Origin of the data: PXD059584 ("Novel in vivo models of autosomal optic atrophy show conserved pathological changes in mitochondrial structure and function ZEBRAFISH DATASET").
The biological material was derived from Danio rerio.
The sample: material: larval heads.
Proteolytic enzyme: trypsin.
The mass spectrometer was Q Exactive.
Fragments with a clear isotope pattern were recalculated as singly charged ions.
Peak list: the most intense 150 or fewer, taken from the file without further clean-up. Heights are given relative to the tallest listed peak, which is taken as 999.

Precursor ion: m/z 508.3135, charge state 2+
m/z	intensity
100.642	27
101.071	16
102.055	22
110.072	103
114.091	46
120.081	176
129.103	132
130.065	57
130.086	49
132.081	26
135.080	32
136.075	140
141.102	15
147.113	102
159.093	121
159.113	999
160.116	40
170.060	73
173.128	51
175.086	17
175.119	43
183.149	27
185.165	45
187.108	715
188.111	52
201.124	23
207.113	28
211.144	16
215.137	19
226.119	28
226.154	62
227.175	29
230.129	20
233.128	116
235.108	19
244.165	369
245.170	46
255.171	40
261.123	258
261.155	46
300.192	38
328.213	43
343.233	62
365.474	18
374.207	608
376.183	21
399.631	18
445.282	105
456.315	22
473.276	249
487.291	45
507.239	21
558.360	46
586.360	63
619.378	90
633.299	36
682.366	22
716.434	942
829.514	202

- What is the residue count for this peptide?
  Its length is 9 residues.

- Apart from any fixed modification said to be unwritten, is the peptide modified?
  No modification to report.

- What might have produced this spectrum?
  SVLPYLVPK
Reliability: 0.99

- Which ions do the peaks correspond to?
  129.103 is y1-H2O; 130.086 is y1-NH3; 136.075 is immonium Y; 147.113 is y1; 159.113 is a2; 160.116 is a2 isotope; 183.149 is int. LP-CO; 187.108 is b2; 188.111 is b2 isotope; 211.144 is int. LP; 226.154 is y2-H2O; 233.128 is int. PY-CO; 244.165 is y2; 245.170 is y2 isotope; 261.123 is int. PY; 300.192 is b3; 343.233 is y3; 374.207 is int. LPY; 456.315 is y4; 473.276 is int. VLPY; 487.291 is int. LPYL; 619.378 is y5; 716.434 is y6; 829.514 is y7